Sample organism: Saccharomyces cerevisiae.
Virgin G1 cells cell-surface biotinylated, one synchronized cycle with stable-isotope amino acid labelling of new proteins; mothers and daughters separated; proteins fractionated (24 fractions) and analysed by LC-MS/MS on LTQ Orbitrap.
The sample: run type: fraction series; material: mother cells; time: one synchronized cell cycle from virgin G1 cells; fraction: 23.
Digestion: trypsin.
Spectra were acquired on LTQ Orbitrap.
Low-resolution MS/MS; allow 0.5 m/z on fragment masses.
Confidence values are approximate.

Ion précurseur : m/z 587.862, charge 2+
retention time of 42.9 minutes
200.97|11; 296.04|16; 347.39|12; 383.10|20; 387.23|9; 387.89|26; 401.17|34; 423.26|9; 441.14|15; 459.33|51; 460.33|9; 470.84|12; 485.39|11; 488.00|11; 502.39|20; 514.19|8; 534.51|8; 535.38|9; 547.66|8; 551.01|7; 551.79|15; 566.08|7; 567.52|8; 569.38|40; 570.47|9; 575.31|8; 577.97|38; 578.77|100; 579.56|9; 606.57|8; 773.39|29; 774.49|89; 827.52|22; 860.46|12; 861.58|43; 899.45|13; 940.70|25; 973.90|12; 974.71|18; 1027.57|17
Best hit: VTISPAAPTALK(+6)
Certainty: 0.80
Lower-ranked matches: something unlisted, probability 0.20
Measured neutral mass: 1173.709 Da
Fragment annotation: 200.97 -> b2 | 296.04 -> b3-H2O | 383.10 -> b4-H2O | 387.89 -> y8(2+) | 401.17 -> b4 | 488.00 -> y10(2+) | 535.38 -> y5 | 569.38 -> b6 | 570.47 -> b6 isotope | 578.77 -> precursor-H2O(2+) | 606.57 -> y6 | 774.49 -> y8 | 861.58 -> y9 | 974.71 -> y10